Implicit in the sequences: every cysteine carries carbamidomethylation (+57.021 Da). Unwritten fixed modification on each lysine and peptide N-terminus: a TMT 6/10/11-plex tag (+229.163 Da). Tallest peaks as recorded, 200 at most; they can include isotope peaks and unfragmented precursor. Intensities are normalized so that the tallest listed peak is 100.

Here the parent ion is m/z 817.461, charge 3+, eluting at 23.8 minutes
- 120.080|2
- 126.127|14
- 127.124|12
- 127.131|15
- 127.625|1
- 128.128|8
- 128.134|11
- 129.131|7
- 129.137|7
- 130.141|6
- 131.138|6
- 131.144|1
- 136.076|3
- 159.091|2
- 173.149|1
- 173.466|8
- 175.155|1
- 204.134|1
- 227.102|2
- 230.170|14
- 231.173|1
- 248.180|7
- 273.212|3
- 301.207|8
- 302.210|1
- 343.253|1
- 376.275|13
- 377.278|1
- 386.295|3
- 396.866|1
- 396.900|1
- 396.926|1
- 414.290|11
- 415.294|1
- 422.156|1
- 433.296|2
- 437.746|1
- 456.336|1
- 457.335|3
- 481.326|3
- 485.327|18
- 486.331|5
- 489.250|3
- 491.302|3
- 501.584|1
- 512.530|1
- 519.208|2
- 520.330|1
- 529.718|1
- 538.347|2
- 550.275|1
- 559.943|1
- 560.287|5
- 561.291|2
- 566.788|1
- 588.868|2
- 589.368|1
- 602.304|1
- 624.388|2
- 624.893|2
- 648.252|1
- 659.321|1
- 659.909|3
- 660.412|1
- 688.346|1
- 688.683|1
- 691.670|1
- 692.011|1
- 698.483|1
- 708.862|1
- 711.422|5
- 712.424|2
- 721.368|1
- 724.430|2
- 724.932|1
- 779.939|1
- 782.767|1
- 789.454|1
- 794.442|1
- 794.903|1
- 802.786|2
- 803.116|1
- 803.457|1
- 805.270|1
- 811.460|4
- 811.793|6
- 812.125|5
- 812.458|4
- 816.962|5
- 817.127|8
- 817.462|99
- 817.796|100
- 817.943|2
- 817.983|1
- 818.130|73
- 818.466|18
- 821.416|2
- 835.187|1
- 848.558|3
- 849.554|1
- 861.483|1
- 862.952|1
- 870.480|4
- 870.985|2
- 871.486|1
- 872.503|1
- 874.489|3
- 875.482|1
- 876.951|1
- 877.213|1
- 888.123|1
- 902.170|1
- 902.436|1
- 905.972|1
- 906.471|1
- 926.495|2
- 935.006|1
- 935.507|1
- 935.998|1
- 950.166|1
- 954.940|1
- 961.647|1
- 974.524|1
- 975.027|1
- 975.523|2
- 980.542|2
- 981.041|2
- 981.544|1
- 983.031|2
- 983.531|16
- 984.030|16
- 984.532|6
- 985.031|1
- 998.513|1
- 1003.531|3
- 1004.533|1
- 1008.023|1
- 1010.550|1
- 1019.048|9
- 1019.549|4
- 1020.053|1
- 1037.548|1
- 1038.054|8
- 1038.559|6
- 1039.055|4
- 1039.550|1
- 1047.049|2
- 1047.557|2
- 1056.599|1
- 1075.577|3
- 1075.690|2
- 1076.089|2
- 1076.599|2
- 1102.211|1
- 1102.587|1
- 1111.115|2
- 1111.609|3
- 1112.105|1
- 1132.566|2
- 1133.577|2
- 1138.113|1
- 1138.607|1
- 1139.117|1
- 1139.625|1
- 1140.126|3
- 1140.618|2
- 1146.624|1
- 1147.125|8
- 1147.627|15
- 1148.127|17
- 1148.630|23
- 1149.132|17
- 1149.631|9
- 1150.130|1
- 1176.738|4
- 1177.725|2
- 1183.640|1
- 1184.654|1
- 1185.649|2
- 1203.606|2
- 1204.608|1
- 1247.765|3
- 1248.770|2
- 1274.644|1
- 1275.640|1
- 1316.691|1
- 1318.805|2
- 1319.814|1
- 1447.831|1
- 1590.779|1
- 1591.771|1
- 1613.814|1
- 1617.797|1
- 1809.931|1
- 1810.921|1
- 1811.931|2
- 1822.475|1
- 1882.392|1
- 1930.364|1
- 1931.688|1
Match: ALAPEYEEAATNLKDK - almost certain
Mods: only the fixed ones
Chemical formula: C101[13C]12H183N22[15N]3O34
Calculated monoisotopic mass: 2449.3673 Da
Cleavages seen: 15 of 15
Protein match: Protein disulfide-isomerase (CTHT_0067360, G0SGS2)
Location: 55-70
Organism: Chaetomium thermophilum
Neutral mass: 2449.361 Da
Fragment assignments: 126.13 reporter, 127.12 reporter, 127.13 reporter, 128.13 reporter, 128.13 reporter, 129.13 reporter, 129.14 reporter, 130.14 reporter, 131.14 reporter, 131.14 reporter, 136.08 imm Y, 227.10 internal PE, 230.17 whole tag, 231.17 whole tag iso1, 273.21 a1, 301.21 b1, 302.21 b1 iso1, 376.28 y1, 377.28 y1 iso1, 386.30 a2, 414.29 b2, 415.29 b2 iso1, 422.16 internal EYE, 457.34 a3, 481.33 y4^2, 485.33 b3, 486.33 b3 iso1, 491.30 y2, 519.21 internal PEYE, 538.35 y5^2, 588.87 y6^2, 589.37 y6^2 iso1, 624.39 y7^2, 624.89 y7^2 iso1, 648.25 internal PEYEE, 659.91 y8^2, 660.41 y8^2 iso1, 711.42 b5, 712.42 b5 iso1, 724.43 y9^2, 724.93 y9^2 iso1, 779.94 y10-H2O^2, 811.46 precursor-H2O^3, 811.79 precursor-H2O^3 iso1, 812.13 precursor-H2O^3 iso2, 812.46 precursor-H2O^3 iso3, 817.46 precursor^3, 817.80 precursor^3 iso1, 818.13 precursor^3 iso2, 818.47 precursor^3 iso3, 848.56 y3, 849.55 y3 iso1, 861.48 y11-H2O^2, 870.48 y11^2, 870.99 y11^2 iso1, 871.49 y11^2 iso2, 874.49 b6, 926.50 y12-NH3^2, 935.01 y12^2, 935.51 y12^2 iso1, 961.65 y4, 974.52 y13-H2O^2, 975.03 y13-H2O^2 iso1, 975.52 y13-H2O^2 iso2, 980.54 b14^2, 981.04 b14^2 iso1, 981.54 b14^2 iso2, 983.53 y13^2, 984.03 y13^2 iso1, 984.53 y13^2 iso2, 985.03 y13^2 iso3, 1003.53 b7, 1004.53 b7 iso1, 1019.05 y14^2, 1019.55 y14^2 iso1, 1020.05 y14^2 iso2, 1038.05 b15^2, 1038.56 b15^2 iso1, 1039.06 b15^2 iso2, 1039.55 b15^2 iso3, 1075.69 y5, 1132.57 b8, 1133.58 b8 iso1, 1176.74 y6, 1203.61 b9, 1204.61 b9 iso1, 1247.77 y7, 1248.77 y7 iso1, 1274.64 b10, 1275.64 b10 iso1, 1318.81 y8, 1319.81 y8 iso1

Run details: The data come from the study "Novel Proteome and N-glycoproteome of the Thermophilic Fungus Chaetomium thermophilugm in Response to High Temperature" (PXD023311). The sample material stems from Thermochaetoides thermophila. Recorded for this sample: strain: CGMCC 3.17990; material: mycelium; medium: CCM medium; time: 3 days growth; temperature: 30, 50 and 55 °C mixed in one TMT set; fraction: 15. Digested with trypsin. The instrument in this experiment was Q Exactive Plus; ions were fragmented by HCD.